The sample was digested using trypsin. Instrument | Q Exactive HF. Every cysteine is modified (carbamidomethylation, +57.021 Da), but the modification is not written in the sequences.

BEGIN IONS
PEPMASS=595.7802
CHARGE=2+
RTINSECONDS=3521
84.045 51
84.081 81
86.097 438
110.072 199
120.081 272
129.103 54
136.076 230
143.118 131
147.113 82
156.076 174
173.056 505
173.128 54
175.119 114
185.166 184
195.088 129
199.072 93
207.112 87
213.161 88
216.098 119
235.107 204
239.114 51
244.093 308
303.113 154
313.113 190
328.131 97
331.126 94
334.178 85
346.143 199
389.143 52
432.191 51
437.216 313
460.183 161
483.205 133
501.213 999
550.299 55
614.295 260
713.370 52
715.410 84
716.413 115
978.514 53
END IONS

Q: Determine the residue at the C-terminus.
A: The residue is histidine (H).

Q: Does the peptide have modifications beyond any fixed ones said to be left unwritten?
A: Yes, the peptide bears oxidation on M10.

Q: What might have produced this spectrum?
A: DGASFVIPTM[+15.9949]H
ID confidence: 0.99

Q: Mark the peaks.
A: 156.08 y1, 303.11 y2, 501.21 y4, 614.30 y5, 713.37 y6, 173.06 b2, 244.09 b3, 331.13 b4, 239.11 y2-64, 437.22 y4-64, 483.21 y4-18, 550.30 y5-64, 313.11 b4-18, 460.18 b5-18, 216.10 a3, 185.17 internal VI-28, 207.11 internal SF-28, 213.16 internal VI, 235.11 internal SF, 328.13 internal PTM[+15.9949]-18, 334.18 internal SFV, 346.14 internal PTM[+15.9949], 86.10 L/I immonium, 110.07 H immonium, 120.08 F immonium

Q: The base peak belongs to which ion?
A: m/z 501.213 is y4: the last 4 residues (PTMH), charge 1+.